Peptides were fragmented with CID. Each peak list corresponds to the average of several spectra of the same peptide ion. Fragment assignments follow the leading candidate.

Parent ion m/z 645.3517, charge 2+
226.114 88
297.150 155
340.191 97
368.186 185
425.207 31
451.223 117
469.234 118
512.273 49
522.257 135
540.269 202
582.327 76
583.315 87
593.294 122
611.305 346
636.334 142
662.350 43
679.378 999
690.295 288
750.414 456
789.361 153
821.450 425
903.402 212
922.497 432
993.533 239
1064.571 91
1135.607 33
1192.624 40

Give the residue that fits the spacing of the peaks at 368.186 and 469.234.
Peak-to-peak difference 101.048; matches threonine (T), residue mass 101.048.

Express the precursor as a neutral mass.
By the relation M = (m/z − 1.00728) × 2, M is 1288.689 Da.

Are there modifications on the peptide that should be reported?
No.

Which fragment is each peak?
- 582.327: y6
- 679.378: y7 +P
- 340.191: y7^2
- 750.414: y8 +A
- 821.450: y9 +A
- 922.497: y10 +T
- 993.533: y11 +A
- 1064.571: y12 +A
- 1135.607: y13 +A
- 1192.624: y14 +G
- 226.114: b3 +PGA
- 297.150: b4 +A
- 368.186: b5 +A
- 469.234: b6 +T
- 540.269: b7 +A
- 611.305: b8 +A
- 662.350: y7-NH3
- 451.223: b6-H2O
- 522.257: b7-H2O
- 593.294: b8-H2O
- 512.273: a7
- 583.315: a8
- 636.334: prec-H2O^2

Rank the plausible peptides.
- PGAAATAAPPAAAPR | near certain, 99%

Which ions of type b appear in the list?
b3, b4, b5, b6, b7 and b8.

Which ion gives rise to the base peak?
Ion y7 is the peak at m/z 679.378: the last 7 residues (PPAAAPR), charge 1+.

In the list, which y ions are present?
y6, y7, y8, y9, y10, y11, y12, y13 and y14.